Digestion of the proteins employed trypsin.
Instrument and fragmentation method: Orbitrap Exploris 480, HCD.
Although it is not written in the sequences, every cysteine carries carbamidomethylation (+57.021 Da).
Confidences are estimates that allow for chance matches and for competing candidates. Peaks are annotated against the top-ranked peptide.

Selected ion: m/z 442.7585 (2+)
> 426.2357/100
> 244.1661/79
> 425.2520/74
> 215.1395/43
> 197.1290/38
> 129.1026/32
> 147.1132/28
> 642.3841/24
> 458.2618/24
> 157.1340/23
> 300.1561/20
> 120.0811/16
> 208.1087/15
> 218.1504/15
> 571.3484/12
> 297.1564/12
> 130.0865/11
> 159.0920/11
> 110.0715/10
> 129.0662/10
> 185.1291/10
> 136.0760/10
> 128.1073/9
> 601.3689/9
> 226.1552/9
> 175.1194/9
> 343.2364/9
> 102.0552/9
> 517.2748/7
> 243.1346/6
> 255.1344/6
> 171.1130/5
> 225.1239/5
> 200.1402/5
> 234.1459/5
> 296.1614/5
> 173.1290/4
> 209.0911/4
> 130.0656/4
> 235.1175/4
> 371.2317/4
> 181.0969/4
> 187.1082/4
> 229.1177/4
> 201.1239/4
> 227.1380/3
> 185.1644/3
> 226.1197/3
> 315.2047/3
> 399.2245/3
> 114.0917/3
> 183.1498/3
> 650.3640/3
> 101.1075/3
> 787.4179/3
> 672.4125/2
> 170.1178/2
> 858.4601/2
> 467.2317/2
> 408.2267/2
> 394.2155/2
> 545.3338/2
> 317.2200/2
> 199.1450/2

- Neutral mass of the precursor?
  Neutral mass: 883.502 Da; formula: (m/z − 1.00728) × 2.

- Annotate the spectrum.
  immonium K 101.1075
a1 102.0552
y1-18 129.1026
y1-17 130.0865
y1 147.1132
a2 215.1395
b2-18 225.1239
y2-18 226.1552
y2-17 227.1380
b2 243.1346
y2 244.1661
b3-18 296.1614
int(AID) 300.1561
y3 343.2364
int(AIDV) 399.2245
y4 458.2618
y5 571.3484
y6 642.3841

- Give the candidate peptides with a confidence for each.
  - EIAIDVPK (99%)

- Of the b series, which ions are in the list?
  b2.

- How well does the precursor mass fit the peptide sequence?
  Using the theoretical m/z of 442.7580, one obtains an error of +1.1 ppm.